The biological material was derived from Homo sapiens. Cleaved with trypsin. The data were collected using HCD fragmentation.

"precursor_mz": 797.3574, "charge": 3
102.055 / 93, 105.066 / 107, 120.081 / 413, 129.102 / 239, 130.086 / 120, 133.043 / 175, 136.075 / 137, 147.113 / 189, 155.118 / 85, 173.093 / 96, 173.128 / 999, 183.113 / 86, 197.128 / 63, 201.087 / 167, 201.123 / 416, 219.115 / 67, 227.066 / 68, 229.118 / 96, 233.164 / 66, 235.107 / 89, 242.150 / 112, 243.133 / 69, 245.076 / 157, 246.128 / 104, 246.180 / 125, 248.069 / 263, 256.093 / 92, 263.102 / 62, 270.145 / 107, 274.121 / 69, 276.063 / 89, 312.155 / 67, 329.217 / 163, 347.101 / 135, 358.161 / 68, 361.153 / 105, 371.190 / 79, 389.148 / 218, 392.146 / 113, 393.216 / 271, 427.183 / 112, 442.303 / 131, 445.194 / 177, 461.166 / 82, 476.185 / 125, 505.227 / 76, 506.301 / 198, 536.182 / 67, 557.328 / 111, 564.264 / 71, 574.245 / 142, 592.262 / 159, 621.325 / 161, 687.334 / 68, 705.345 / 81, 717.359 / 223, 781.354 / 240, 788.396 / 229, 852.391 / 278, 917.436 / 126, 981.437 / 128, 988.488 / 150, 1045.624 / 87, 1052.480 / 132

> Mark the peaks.
147.113	y1 +K
246.180	y2 +V
393.216	y3 +M(+15.99)
506.301	y4 +I
621.325	y5 +D
781.354	y6 +C(+57.02)
852.391	y7 +A
981.437	y8 +E
1052.480	y9 +A
201.123	b2 +SI
445.194	b4 +ED
592.262	b5 +F
705.345	b6 +I
129.102	y1-H2O
130.086	y1-NH3
329.217	y3-CH4SO
442.303	y4-CH4SO
557.328	y5-CH4SO
717.359	y6-CH4SO
788.396	y7-CH4SO
917.436	y8-CH4SO
183.113	b2-H2O
312.155	b3-H2O
427.183	b4-H2O
574.245	b5-H2O
687.334	b6-H2O
173.128	a2
564.264	a5
173.093	AE-CO internal
201.087	AE internal
227.066	ED-H2O internal
229.118	LD internal
235.107	DF-CO internal
243.133	IE internal
245.076	ED internal
246.128	C(+57.02)L-CO internal
248.069	SC(+57.02) internal
263.102	DF internal
274.121	C(+57.02)L internal
276.063	C(+57.02)D internal
347.101	AC(+57.02)D internal
358.161	IED internal
361.153	ISC(+57.02) internal
389.148	C(+57.02)LD internal
392.146	EDF internal
505.227	IEDF internal
536.182	C(+57.02)DIM(+15.99) internal
102.055	immonium E
120.081	immonium F
133.043	immonium C(cam)

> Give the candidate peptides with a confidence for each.
SIEDFISC(+57.02)LDSAAEAC(+57.02)DIM(+15.99)VK 0.99

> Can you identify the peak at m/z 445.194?
The annotation at m/z 445.194 is b4, which stands for the first 4 residues (SIED), charge 1+.

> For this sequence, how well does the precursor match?
With a calculated m/z of 797.3569, the error comes to +0.7 ppm.